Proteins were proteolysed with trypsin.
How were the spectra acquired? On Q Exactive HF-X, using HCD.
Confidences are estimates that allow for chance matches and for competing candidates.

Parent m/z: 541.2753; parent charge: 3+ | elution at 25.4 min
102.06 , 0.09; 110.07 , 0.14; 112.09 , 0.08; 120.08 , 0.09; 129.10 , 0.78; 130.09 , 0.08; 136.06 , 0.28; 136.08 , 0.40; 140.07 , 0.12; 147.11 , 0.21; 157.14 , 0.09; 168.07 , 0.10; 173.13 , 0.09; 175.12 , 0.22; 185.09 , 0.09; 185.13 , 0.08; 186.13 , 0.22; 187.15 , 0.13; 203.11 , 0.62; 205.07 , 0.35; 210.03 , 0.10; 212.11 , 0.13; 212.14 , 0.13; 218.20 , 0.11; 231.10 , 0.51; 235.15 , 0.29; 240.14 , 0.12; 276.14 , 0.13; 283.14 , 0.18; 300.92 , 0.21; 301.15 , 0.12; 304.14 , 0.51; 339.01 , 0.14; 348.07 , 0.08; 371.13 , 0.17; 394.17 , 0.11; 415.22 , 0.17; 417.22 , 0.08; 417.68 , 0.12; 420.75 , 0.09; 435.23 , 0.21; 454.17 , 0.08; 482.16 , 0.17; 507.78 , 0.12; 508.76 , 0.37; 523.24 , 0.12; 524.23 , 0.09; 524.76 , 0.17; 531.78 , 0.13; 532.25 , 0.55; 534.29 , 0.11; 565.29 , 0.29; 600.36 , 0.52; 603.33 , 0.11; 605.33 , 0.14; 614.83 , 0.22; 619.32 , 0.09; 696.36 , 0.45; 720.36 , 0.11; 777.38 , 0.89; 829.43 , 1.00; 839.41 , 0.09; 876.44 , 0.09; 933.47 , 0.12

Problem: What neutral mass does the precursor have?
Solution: Taking the proton mass 1.00728 off the m/z and then multiplying by 3 gives 1620.804 Da.

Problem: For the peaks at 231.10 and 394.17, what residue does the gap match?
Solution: Observed difference: 163.07. Matching residue: tyrosine (Y). Residue mass: 163.06.

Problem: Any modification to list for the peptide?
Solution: No.

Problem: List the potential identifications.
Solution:
1) TEYVDGKPETQQAR (high)

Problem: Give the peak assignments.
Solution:
immonium E: 102.06
immonium R-NH3: 112.09
immonium Y: 136.08
y1+: 175.12
a2+: 203.11
b2+: 231.10
internal DGK: 301.15
b3+: 394.17
y7++: 415.22
y9++: 507.78
y10++: 565.29
y5+: 603.33
y11++: 614.83
y12++: 696.36
y7+: 829.43